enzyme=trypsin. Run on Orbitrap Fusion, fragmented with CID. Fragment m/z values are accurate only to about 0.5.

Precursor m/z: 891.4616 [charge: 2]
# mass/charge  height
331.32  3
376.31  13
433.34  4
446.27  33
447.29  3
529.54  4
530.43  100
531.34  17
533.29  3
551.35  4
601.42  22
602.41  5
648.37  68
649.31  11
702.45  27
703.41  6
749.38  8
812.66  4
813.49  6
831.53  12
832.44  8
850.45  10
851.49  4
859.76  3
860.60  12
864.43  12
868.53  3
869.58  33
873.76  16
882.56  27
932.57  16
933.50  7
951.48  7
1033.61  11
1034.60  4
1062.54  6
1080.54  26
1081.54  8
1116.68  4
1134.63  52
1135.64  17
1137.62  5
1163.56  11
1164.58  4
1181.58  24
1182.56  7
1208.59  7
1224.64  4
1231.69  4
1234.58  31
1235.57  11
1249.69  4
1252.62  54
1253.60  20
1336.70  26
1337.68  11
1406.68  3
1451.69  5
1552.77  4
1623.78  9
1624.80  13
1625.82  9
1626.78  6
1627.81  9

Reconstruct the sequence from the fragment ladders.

The precursor is at m/z 891.4616, its charge is 2+, and its neutral mass is 1780.909 Da.

Reading the y ions from the C-terminus, with water plus a proton (19.018) as the start:
y1 376.31: +357.29 = K(+229.16)
y2 433.34: +57.03 = G
y3 530.43: +97.09 = P
y4 601.42: +70.99 = A
y5 702.45: +101.03 = T
y6 831.53: +129.08 = E
y7 932.57: +101.04 = T
y8 1033.61: +101.04 = T
y9 1134.63: +101.02 = T
y10 1249.69: +115.06 = D
y11 1336.70: +87.01 = S
y12 1451.69: +114.99 = D
Last y ion to MH+: 330.23 = T with the terminal +229.16

b ions, from the N-terminus, starting at a proton (1.007):
b1 331.32: +330.31 = T with the terminal +229.16
b2 446.27: +114.95 = D
b3 533.29: +87.02 = S
b4 648.37: +115.08 = D
b5 749.38: +101.01 = T
b6 850.45: +101.07 = T
b7 951.48: +101.03 = T
b8 1080.54: +129.06 = E
b9 1181.58: +101.04 = T
b10 1252.62: +71.04 = A
b12 1406.68: +154.06 = tentatively G + P, order unknown
From the final b ion to the full peptide (MH+, water subtracted): 357.23 = K(+229.16)

The sequence assigned to this spectrum is (+229.16)-TDSDTTTETAPGK(+229.16), and its computed mass is 1780.910 Da.

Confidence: 99%
Peaks accounted for:
* 331.32 = b1
* 376.31 = y1
* 433.34 = y2
* 446.27 = b2
* 447.29 = b2 13C
* 530.43 = y3
* 531.34 = y3 13C
* 533.29 = b3
* 601.42 = y4
* 602.41 = y4 13C
* 648.37 = b4
* 649.31 = b4 13C
* 702.45 = y5
* 703.41 = y5 13C
* 749.38 = b5
* 813.49 = y6-H2O
* 831.53 = y6
* 850.45 = b6
* 851.49 = b6 13C
* 882.56 = p-H2O 2+
* 932.57 = y7
* 951.48 = b7
* 1033.61 = y8
* 1034.60 = y8 13C
* 1062.54 = b8-H2O
* 1080.54 = b8
* 1081.54 = b8 13C
* 1116.68 = y9-H2O
* 1134.63 = y9
* 1135.64 = y9 13C
* 1163.56 = b9-H2O
* 1181.58 = b9
* 1182.56 = b9 13C
* 1224.64 = a10
* 1231.69 = y10-H2O
* 1234.58 = b10-H2O
* 1235.57 = b10-H2O 13C
* 1249.69 = y10
* 1252.62 = b10
* 1253.60 = b10 13C
* 1336.70 = y11
* 1337.68 = y11 13C
* 1406.68 = b12
* 1451.69 = y12